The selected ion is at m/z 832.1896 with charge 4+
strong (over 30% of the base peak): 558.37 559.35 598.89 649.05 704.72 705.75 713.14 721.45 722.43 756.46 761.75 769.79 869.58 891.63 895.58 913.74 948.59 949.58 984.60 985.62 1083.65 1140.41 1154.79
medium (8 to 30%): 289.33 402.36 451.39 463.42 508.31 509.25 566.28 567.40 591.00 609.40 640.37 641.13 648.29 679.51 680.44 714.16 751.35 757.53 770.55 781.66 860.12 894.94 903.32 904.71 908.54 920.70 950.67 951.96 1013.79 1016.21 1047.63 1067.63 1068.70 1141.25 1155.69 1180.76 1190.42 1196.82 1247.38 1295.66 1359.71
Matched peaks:
289.33 y2
402.36 y3
558.37 y5
721.45 y6
891.63 y8
948.59 y9
1047.63 y10
751.35 y14++
894.94 y16++
951.96 y17++
1016.21 y18++
920.70 b5
1083.65 b6
1196.82 b7
1295.66 b8
1140.41 b16++
1180.76 b17-H2O++
559.35 y5 isotope
722.43 y6 isotope
949.58 y9 isotope
Proposed sequence: (itraq8)-LM(diox)EPIYLVEIQC(cam)PEQVVGGIYGVLNR 85%
Modifications: an iTRAQ 8-plex tag on the N-terminus, dioxidation on M2 and carbamidomethylation on C12; Formula: C142[13C]7H241N36[15N]O44S2; Matched intensity: 37%; Bond coverage: 14 of 25; Neutral mass: 3324.729 Da; Order not shown by the fragments: L1-I5, Q11-C12, P13-V16, G19-I20, G22-V23, N25-R26

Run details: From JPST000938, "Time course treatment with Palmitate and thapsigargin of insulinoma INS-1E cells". Biological source: Rattus rattus. Experimental condition: material: INS-1E insulinoma cells; strain: INS-1E. Enzymatic digestion was performed using trypsin. MS instrument: LTQ Orbitrap Velos | fragmentation: CID. Fragment m/z values are accurate only to about 0.5.